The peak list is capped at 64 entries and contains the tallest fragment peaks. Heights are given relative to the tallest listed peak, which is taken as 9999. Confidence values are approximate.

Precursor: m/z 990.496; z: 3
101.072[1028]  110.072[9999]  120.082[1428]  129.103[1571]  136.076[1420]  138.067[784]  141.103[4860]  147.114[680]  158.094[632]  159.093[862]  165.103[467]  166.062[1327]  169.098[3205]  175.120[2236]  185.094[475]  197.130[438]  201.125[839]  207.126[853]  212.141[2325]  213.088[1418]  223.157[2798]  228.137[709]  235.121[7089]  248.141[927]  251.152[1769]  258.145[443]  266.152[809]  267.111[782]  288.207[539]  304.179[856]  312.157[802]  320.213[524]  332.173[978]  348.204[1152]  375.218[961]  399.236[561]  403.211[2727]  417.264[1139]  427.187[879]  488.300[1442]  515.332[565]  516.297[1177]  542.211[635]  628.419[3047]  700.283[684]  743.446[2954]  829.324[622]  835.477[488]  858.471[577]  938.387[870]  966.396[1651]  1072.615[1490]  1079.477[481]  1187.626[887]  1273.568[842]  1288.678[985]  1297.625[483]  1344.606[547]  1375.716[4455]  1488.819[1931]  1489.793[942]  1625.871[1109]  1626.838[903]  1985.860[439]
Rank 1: APPHIPDVDDSAEHISTDTLDDLVQIR - 99%
Elemental formula: C127H201N35O47 | Theoretical neutral mass: 2968.4414 Da | Bonds covered: 16 of 26 | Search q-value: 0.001 | Termini: one end was not made by the enzyme
Peak annotations: 110.07 [immonium H] | 235.12 [int. PH] | 141.10 [a2] | 1375.72 [y12] | 169.10 [b2] | 628.42 [y5] | 743.45 [y6] | 223.16 [int. HI-28] | 403.21 [b4] | 175.12 [y1] | 1488.82 [y13] | 251.15 [int. HI] | 1072.62 [y9] | 488.30 [a5] | 213.09 [int. PD] | 516.30 [b5] | 348.20 [int. PHI] | 1625.87 [y14] | 101.07 [immonium Q] | 1288.68 [y11] | 332.17 [int. PPH] | 375.22 [a4] | 248.14 [b3-18] | 1187.63 [y10] | 427.19 [int. PDVD] | 207.13 [int. PH-28] | 201.13 [int. IS] | 266.15 [b3] | 312.16 [int. PDV] | 267.11 [int. EH] | 228.14 [int. VQ] | 542.21 [int. PDVDD] | 158.09 [y1-17] | 858.47 [y7] | 515.33 [y4] | 399.24 [y3-17] | 1344.61 [b13] | 288.21 [y2] | 185.09 [int. PD-28]

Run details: Species listed for the study: Rattus norvegicus and Clonorchis sinensis. Conditions of this sample: time: adult stage. Cleavage enzyme: trypsin. Mass spectrometer used: LTQ Orbitrap Elite.